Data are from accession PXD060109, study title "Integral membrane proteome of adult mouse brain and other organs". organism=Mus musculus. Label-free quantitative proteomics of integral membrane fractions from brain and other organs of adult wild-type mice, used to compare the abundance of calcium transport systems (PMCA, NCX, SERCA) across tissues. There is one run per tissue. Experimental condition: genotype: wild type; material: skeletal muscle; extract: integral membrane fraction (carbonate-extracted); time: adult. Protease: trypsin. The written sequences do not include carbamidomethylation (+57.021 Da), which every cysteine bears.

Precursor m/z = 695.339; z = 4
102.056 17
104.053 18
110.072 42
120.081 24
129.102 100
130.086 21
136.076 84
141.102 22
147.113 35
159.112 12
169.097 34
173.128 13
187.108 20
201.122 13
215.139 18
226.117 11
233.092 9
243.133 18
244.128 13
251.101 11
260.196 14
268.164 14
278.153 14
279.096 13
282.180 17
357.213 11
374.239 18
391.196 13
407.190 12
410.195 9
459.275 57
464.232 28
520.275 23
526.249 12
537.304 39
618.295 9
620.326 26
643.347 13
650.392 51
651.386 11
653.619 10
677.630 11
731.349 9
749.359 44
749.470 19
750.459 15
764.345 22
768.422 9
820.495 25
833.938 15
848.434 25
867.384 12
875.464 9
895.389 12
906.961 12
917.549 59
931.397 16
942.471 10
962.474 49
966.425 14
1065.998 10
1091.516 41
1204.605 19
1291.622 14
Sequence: YDKIEDMAMM[+15.9949]THLHEPAVLYNLK
Estimated confidence: weak
Alternative assignments: YDKIEDMAM[+15.9949]MTHLHEPAVLYNLK (weak)
Fragment annotation (best match):
147.113  y1
260.196  y2
374.239  y3
537.304  y4
650.392  y5
820.495  y7
917.549  y8
459.275  y8^2+
906.961  y15^2+
942.471  y16^2+
279.096  b2
407.190  b3
520.275  b4
764.345  b6
895.389  b7
966.425  b8
931.397  b15^2+
653.619  b16^3+
129.102  y1-H2O
130.086  y1-NH3
357.213  y3-NH3
251.101  a2
141.102  int(PA-CO)
169.097  int(PA)
215.139  int(IE-CO)
243.133  int(IE)
244.128  int(DK)
268.164  int(PAV)
391.196  int(LYN)
102.056  E immonium
104.053  M immonium
110.072  H immonium
136.076  Y immonium
Another precursor seems to contribute: VSLENVEGVWMK, 2+, precursor 695.85. Ions: b2 187.108, y2 278.153, y3 464.232, y5 620.326, y6 749.359, y7 848.434, y8 962.474, y9 1091.516, y10 1204.605